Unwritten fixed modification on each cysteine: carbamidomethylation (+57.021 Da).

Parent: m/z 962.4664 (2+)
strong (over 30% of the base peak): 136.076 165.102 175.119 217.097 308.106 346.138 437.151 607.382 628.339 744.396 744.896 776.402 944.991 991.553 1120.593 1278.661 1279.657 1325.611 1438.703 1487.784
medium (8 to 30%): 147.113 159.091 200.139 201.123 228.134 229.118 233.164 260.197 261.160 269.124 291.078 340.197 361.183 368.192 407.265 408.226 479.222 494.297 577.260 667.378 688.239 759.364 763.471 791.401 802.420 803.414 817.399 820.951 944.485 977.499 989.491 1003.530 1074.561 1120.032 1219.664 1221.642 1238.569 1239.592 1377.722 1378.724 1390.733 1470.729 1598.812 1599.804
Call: FCEPGNVENNGVLSFIK
Confidence: 99%
Formula: C85H130N22O27S | Share of listed intensity explained: 43% | Taxon: Homo sapiens | Order taken from the database: F1-C2, G5-N6, G11-V12
Assignments:
y14++ iso1 744.90
y14++ 744.40
y14 1487.78
y10 1120.59
b2 308.11
y5 607.38
y9 991.55
b3 437.15
y4 494.30
internal PGN 269.12
y1 147.11
y2 260.20
y11 1219.66
y3 407.27
internal PGNV 368.19
y15-NH3 1599.80
y13 1390.73
y15-H2O 1598.81
b6-NH3 688.24
y7 763.47

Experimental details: Sample species: Homo sapiens. Experimental condition: material: peripheral blood mononuclear cell nuclear extract; treatment: none (nuclear proteome); extract: nuclear extract, FASP digest; method: label-free, SAX fractionation; fraction: SAX pH 6. Acquired with HCD fragmentation.